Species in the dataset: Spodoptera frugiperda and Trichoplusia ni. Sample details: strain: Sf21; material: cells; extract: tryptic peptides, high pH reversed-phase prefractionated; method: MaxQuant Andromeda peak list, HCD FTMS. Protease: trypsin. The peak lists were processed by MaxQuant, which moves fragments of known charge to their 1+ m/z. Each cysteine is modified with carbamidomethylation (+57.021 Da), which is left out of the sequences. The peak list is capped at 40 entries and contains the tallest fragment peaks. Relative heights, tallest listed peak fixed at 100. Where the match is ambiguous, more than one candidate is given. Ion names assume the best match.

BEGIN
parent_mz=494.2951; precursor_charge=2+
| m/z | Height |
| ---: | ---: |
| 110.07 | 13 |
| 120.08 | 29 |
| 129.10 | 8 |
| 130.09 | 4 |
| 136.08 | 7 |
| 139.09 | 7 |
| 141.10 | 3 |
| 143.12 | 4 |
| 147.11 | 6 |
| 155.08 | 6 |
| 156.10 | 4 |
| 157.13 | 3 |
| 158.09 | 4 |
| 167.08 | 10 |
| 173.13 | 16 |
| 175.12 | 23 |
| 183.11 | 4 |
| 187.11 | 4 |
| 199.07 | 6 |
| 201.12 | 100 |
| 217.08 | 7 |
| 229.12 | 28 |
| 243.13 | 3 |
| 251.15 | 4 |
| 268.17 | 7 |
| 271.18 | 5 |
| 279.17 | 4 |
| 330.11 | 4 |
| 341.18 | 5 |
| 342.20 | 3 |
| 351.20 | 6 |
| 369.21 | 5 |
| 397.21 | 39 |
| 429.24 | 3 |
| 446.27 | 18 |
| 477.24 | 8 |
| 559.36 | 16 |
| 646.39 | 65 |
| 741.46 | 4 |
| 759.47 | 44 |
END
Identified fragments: 175.12 = y1, 446.27 = y4, 559.36 = y5, 646.39 = y6, 759.47 = y7, 229.12 = b2, 342.20 = b3, 158.09 = y1-NH3, 271.18 = y2-NH3, 429.24 = y4-NH3, 741.46 = y7-H2O, 201.12 = a2
Proposed sequence: DIISLSAIR
Confidence: 99%
Could also be: none close
Modifications: none | Elemental formula: C43H78N12O14 | Error: -0.4 ppm | Observed mass: 986.576 Da | Residues whose order the peaks leave open: D1-I2, S6-I8